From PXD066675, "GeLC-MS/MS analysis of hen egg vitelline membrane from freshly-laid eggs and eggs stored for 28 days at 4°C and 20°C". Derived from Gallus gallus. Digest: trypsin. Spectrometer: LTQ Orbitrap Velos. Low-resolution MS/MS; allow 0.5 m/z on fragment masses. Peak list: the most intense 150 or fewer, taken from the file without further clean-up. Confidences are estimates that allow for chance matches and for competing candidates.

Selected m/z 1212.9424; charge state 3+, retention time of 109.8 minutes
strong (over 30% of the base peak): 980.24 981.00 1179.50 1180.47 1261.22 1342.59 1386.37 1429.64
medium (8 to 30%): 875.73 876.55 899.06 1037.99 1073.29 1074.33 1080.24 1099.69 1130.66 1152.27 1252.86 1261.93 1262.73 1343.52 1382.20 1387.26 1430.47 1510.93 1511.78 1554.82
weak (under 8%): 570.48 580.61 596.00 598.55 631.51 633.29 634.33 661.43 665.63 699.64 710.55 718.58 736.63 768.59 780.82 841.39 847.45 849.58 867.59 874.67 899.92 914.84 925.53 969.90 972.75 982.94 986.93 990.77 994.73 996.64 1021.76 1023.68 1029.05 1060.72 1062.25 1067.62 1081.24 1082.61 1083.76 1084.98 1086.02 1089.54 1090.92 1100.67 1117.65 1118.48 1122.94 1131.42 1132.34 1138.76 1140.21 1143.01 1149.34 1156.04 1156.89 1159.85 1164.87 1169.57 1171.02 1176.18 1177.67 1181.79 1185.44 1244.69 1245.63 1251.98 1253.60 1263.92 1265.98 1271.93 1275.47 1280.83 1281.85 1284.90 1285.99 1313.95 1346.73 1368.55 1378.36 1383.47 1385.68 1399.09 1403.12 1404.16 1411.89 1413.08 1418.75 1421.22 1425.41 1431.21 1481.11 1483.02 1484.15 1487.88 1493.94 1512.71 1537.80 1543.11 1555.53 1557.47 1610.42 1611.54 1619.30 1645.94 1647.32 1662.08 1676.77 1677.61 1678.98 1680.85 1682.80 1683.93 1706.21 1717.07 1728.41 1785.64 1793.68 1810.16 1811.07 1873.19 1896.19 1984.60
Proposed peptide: IATDESYSSYYPDADYPLVKVLRDPIYVEVR
Confidence in the match: firm
PTMs: none | Elemental formula: C167H250N38O53 | Precursor mass error: +0.5 ppm | Matched intensity: 28% | Backbone bonds with an ion: 9 of 30 | Source protein: Zona pellucida glycoprotein 1 (ZP1, A0A8V0Z7G6)
Peak assignments: 1179.50 -> y20^2, 1342.59 -> y22^2, 1429.64 -> y24^2, 980.24 -> y16^2, 875.73 -> y7, 1073.29 -> y18^2, 876.55 -> y7 iso1, 1037.99 -> y17^2, 1130.66 -> y19^2, 1510.93 -> y25^2